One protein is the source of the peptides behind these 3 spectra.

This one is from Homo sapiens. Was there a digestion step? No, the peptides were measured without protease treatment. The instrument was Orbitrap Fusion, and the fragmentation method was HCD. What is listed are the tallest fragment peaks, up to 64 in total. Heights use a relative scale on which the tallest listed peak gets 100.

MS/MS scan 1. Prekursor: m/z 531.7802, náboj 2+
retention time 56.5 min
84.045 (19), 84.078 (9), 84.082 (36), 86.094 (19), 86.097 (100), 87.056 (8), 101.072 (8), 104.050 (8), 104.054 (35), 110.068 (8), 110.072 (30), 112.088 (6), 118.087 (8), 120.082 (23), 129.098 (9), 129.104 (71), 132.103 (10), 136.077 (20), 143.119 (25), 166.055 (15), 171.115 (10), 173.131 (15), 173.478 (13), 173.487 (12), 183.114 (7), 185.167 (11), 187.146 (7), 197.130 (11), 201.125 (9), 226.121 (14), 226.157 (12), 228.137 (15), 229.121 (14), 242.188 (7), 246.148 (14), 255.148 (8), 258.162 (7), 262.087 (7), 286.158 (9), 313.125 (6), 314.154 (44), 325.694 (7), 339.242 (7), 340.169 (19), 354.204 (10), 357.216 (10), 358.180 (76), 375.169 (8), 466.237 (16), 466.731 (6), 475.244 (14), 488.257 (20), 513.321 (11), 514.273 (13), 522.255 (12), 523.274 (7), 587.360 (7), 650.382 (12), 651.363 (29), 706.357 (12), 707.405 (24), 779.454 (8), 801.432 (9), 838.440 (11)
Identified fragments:
132.103	y1
357.216	y3
513.321	y4
650.382	y5
325.694	y5^2+
707.405	y6
354.204	y6^2+
838.440	y7
706.357	b6
466.237	b8^2+
84.045	a1
197.130	a2
523.274	prec-NH3^2+
86.097	Imm-L/I
101.072	Imm-Q
104.054	Imm-M
110.072	Imm-H
112.088	Imm-R-NH3
Ranked matches:
* (-17.03)-QLMGHRPQL	confident, 99%

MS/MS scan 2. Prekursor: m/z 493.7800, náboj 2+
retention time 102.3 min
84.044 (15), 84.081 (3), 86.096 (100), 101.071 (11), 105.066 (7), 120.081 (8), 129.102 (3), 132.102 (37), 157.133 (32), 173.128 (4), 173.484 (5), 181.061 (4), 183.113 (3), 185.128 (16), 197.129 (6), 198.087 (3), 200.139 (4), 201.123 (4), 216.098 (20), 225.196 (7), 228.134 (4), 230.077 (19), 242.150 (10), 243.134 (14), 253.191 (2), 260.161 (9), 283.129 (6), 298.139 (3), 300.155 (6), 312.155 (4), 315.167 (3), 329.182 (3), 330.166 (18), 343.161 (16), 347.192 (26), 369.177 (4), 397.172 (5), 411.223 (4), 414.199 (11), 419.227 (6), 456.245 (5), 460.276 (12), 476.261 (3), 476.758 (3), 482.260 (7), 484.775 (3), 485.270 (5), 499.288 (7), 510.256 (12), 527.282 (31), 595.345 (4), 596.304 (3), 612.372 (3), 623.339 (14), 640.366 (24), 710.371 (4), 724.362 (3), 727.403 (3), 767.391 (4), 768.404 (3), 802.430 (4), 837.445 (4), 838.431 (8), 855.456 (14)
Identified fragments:
132.102	y1
260.161	y2
347.192	y3
460.276	y4
802.430	y7
185.128	b2
300.155	b3
414.199	b4
527.282	b5
640.366	b6
727.403	b7
855.456	b8
242.150	y2-H2O
243.134	y2-NH3
329.182	y3-H2O
330.166	y3-NH3
397.172	b4-NH3
510.256	b5-NH3
623.339	b6-NH3
710.371	b7-NH3
837.445	b8-H2O
838.431	b8-NH3
157.133	a2
499.288	a5
612.372	a6
484.775	prec-H2O^2+
485.270	prec-NH3^2+
173.128	int(LS-CO)
183.113	int(LS-H2O)
198.087	int(SQ-H2O)
200.139	int(NL-CO)
201.123	int(LS)
216.098	int(SQ)
228.134	int(NL)
230.077	int(DN)
343.161	int(LDN)
456.245	int(LDNL)
84.044	Imm-Q-NH3
86.096	Imm-L/I
101.071	Imm-Q
Ranked matches:
* ALDNLLSQL	confident, 99%

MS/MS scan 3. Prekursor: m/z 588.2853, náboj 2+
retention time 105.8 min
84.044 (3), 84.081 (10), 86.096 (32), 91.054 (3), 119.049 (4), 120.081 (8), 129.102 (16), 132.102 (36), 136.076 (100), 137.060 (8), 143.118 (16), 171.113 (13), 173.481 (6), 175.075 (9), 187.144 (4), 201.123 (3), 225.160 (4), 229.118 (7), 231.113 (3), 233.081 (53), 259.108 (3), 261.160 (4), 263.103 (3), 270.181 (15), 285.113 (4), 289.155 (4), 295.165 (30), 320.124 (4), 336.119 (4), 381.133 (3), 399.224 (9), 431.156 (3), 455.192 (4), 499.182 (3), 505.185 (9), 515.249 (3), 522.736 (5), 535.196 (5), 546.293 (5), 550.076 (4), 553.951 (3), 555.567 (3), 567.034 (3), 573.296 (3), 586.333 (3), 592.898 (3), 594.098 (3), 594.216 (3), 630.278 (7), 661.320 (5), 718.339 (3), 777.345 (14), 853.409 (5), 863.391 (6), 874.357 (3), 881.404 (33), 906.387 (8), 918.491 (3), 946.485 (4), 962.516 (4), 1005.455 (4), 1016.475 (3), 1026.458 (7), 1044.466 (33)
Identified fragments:
132.102	y1
295.165	y2
515.249	y4
630.278	y5
777.345	y6
906.387	y7
1005.455	y8
171.113	b2
270.181	b3
399.224	b4
546.293	b5
661.320	b6
718.339	b7
881.404	b8
1044.466	b9
863.391	b8-H2O
1026.458	b9-H2O
143.118	a2
853.409	a8
1016.475	a9
201.123	int(VE-CO)
229.118	int(VE)
263.103	int(FD)
320.124	int(FDG)
336.119	int(DGY)
499.182	int(DGYY)
84.044	Imm-E-H2O
86.096	Imm-L/I
120.081	Imm-F
136.076	Imm-Y
Ranked matches:
* GLVEFDGYYL	confident, 99%

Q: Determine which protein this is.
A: E3 ubiquitin-protein ligase UBR4 (UBR4, Q5T4S7).